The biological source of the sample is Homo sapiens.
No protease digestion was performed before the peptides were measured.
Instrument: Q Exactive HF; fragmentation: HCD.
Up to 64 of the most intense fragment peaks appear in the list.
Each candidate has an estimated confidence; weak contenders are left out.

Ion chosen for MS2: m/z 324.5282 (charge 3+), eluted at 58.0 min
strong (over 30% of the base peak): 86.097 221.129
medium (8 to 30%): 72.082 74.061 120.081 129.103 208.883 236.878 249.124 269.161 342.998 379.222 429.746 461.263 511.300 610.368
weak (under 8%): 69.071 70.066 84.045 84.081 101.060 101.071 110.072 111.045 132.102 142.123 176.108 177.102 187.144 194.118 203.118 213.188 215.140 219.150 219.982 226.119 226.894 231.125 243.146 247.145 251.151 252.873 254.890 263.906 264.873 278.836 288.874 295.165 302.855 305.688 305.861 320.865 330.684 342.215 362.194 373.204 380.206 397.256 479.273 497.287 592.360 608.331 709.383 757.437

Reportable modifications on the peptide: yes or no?
No, none to report.

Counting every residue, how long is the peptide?
The peptide has 8 residues.

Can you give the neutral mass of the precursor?
970.563 Da, the result of (m/z minus 1.00728) times 3.

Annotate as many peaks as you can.
72.082: Imm-V; 74.061: Imm-T; 84.081: Imm-K-NH3; 86.097: Imm-L/I; 110.072: Imm-H; 120.081: Imm-F; 132.102: y1; 187.144: a2; 215.140: b2; 219.150: int. FV-CO; 221.129: int. TF-CO; 243.146: int. NK; 247.145: int. FV; 249.124: int. TF; 251.151: y2-H2O; 269.161: y2; 305.688: y5++; 342.215: int. VNK; 379.222: y6++; 380.206: int. NKH; 397.256: y3; 429.746: y7++; 479.273: int. VNKH; 511.300: y4; 610.368: y5; 757.437: y6

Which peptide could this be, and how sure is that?
ITFVNKHL
Conf.: very high
Other candidates: none in contention